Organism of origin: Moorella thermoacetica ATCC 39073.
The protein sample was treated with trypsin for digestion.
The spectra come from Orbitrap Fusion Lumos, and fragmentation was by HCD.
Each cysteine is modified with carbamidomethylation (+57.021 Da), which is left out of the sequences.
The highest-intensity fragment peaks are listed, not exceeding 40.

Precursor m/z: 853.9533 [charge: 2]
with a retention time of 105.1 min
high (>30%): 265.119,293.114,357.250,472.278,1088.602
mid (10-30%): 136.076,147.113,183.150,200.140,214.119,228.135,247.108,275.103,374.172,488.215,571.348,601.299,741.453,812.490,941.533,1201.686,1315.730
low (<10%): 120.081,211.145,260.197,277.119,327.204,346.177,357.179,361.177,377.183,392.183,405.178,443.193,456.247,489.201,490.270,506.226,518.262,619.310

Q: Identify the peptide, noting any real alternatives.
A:
1. EYVNLFEAGIVDPLK, probability 99%

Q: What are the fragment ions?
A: 357.25: y3, 265.12: a2, 293.11: b2, 1088.60: y10, 472.28: y4, 812.49: y8, 941.53: y9, 741.45: y7, 214.12: internal-VN, 571.35: y5, 374.17: b3-H2O, 601.30: b5-H2O, 1315.73: y12, 275.10: b2-H2O, 136.08: Y immonium, 147.11: y1, 1201.69: y11, 228.14: internal-NL, 200.14: internal-NL-CO, 488.22: b4-H2O, 183.15: internal-PL-CO, 327.20: internal-VNL, 211.15: internal-PL, 260.20: y2, 392.18: b3, 120.08: F immonium, 377.18: internal-YVN, 619.31: b5, 277.12: internal-FE, 490.27: internal-YVNL, 489.20: b4-NH3, 506.23: b4, 405.18: internal-FEAG